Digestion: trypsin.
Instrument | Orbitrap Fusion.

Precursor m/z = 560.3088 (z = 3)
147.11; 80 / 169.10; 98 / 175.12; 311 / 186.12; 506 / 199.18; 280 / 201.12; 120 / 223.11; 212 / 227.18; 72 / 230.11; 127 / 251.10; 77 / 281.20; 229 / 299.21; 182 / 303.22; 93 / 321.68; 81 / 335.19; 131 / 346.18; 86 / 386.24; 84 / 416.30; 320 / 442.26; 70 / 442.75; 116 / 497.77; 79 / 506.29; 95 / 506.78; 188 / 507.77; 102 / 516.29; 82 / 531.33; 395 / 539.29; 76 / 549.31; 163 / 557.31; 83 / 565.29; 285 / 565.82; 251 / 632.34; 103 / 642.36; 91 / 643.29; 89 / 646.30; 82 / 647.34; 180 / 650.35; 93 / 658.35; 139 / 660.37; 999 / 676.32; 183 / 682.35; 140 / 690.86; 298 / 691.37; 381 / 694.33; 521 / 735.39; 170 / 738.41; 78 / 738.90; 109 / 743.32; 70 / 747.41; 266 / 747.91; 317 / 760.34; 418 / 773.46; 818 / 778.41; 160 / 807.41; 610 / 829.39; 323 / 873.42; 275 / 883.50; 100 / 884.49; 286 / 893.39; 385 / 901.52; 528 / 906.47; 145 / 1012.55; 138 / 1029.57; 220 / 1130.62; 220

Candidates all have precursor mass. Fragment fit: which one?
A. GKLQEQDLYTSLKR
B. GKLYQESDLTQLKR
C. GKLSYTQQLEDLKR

C = GKLSYTQQLEDLKR. Count of matched b and y ions: 7 for A, 7 for B and 20 for C.

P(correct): 99%
Identified fragments: 175.12 is y1; 303.22 is y2; 416.30 is y3; 531.33 is y4; 660.37 is y5; 773.46 is y6; 901.52 is y7; 1029.57 is y8; 1130.62 is y9; 565.82 is y9(2+); 647.34 is y10(2+); 690.86 is y11(2+); 747.41 is y12(2+); 186.12 is b2; 299.21 is b3; 386.24 is b4; 549.31 is b5; 650.35 is b6; 778.41 is b7; 906.47 is b8; 642.36 is y5-18; 321.68 is y5-18(2+); 883.50 is y7-18; 884.49 is y7-17; 442.26 is y7-18(2+); 442.75 is y7-17(2+); 1012.55 is y8-17; 506.29 is y8-18(2+); 506.78 is y8-17(2+); 557.31 is y9-17(2+); 682.35 is y11-17(2+); 738.90 is y12-17(2+); 169.10 is b2-17; 281.20 is b3-18; 632.34 is b6-18; 201.12 is int LS; 223.11 is int SY-28; 230.11 is int TQ; 251.10 is int SY; 691.37 is y11(2+) isotope; 747.91 is y12(2+) isotope